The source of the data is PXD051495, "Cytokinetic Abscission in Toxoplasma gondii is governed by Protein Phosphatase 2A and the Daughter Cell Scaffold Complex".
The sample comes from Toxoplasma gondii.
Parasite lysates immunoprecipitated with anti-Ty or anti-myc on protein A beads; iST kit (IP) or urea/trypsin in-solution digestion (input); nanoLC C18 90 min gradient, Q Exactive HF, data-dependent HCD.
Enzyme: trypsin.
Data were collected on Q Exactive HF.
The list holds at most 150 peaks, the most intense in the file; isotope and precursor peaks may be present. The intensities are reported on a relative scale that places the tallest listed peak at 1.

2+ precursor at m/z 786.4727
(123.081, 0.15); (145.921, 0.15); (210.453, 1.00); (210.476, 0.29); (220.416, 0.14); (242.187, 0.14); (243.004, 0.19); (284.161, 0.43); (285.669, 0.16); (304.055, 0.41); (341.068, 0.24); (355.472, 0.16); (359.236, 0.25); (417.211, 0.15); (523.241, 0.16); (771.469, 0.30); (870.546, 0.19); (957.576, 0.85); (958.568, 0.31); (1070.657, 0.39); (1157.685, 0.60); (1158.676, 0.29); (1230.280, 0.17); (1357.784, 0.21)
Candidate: ITSLSISVLLADAIR
How sure: confident
Formula: C70H126N18O22 | Calculated mass: 1570.9294 Da | Mass error: +0.9 ppm | Share of listed intensity explained: 44% | Bonds covered: 7 of 14 | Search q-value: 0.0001 | From protein: ribose-phosphate diphosphokinase (TGME49_220100, S8F5K6) | Position in protein: 527-541 | Taxon: Toxoplasma gondii | Precursor neutral mass: 1570.931 Da
What each peak is:
284.16  b_3-H2O
359.24  y_3
771.47  y_7
870.55  y_8
957.58  y_9
1070.66  y_10
1157.69  y_11
1357.78  y_13